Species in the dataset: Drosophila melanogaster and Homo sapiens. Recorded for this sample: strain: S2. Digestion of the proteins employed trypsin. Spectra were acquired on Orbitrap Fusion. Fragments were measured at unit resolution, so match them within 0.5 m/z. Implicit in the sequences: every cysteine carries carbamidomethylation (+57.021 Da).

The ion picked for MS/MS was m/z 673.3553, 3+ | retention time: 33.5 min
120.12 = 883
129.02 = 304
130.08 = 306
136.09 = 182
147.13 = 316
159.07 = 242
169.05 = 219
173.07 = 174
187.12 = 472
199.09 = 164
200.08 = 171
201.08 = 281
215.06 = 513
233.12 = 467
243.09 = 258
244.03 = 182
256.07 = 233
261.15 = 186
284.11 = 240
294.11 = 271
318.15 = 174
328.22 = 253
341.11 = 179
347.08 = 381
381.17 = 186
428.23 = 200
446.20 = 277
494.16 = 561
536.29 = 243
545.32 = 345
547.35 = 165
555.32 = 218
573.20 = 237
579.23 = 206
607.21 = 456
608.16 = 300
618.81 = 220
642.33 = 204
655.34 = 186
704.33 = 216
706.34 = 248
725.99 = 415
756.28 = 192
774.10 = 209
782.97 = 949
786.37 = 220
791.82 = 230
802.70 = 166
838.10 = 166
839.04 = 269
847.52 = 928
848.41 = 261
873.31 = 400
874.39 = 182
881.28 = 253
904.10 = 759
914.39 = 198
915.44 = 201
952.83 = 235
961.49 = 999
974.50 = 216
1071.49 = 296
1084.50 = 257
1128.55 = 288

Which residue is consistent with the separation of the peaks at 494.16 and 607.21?
The two peaks differ by 113.05; this matches leucine or isoleucine (L/I), residue mass 113.08.

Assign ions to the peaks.
120.12 = imm(F) | 159.07 = imm(W) | 201.08 = b2-H2O | 347.08 = b3 | 428.23 = y4-H2O | 446.20 = y4 | 494.16 = b4 | 536.29 = y10^2 | 545.32 = y5 | 573.20 = b10^2 | 579.23 = a5 | 607.21 = b5 | 655.34 = y6-H2O | 704.33 = b6 | 706.34 = y13^2 | 786.37 = y7 | 873.31 = y8 or b7-NH3 | 974.50 = y9 | 1071.49 = y10 | 1128.55 = y11

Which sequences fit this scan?
M(+15.99)AQFIPWGPTSIQVALSR
Probability correct: 0.99

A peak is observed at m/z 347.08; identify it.
m/z 347.08, ion b3, the first 3 residues (MAQ), charge 1+.

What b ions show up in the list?
b3, b4, b5, b6 and b10.

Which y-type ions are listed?
y4, y5, y7, y9, y10, y11 and y13.